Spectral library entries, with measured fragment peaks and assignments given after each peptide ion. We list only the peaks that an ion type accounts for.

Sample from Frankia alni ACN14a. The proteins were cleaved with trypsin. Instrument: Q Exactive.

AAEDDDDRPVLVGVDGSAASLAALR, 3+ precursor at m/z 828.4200
MZ = 175.119 intensity = 32 annotation = y1
MZ = 430.278 intensity = 18 annotation = y4
MZ = 542.730 intensity = 14 annotation = b10++
MZ = 543.364 intensity = 15 annotation = y5
MZ = 599.275 intensity = 16 annotation = b11++
MZ = 630.395 intensity = 47 annotation = y6
MZ = 701.432 intensity = 64 annotation = y7
MZ = 772.468 intensity = 43 annotation = y8
MZ = 859.503 intensity = 25 annotation = y9
MZ = 916.522 intensity = 69 annotation = y10
MZ = 1031.546 intensity = 100 annotation = y11
MZ = 1106.572 intensity = 12 annotation = y22++
MZ = 1130.617 intensity = 13 annotation = y12
MZ = 1187.639 intensity = 49 annotation = y13
MZ = 1197.539 intensity = 52 annotation = b11
MZ = 1268.618 intensity = 14 annotation = a12
MZ = 1296.611 intensity = 34 annotation = b12
MZ = 1353.630 intensity = 34 annotation = b13
Confidence in the match: 99%

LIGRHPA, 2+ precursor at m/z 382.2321
MZ = 70.066 intensity = 39 annotation = P immonium
MZ = 86.097 intensity = 100 annotation = L/I immonium
MZ = 110.072 intensity = 10 annotation = H immonium
MZ = 112.088 intensity = 2 annotation = R-NH3 immonium
MZ = 187.108 intensity = 58 annotation = y2
MZ = 199.180 intensity = 39 annotation = a2
MZ = 214.130 intensity = 3 annotation = int GR
MZ = 227.175 intensity = 3 annotation = b2
MZ = 324.165 intensity = 2 annotation = y3
MZ = 325.690 intensity = 10 annotation = y6++
MZ = 327.211 intensity = 4 annotation = int IGR
MZ = 440.298 intensity = 16 annotation = b4
MZ = 520.263 intensity = 3 annotation = y5-NH3
MZ = 537.289 intensity = 60 annotation = y5
MZ = 577.358 intensity = 14 annotation = b5
MZ = 650.371 intensity = 14 annotation = y6
Confidence in the match: 95%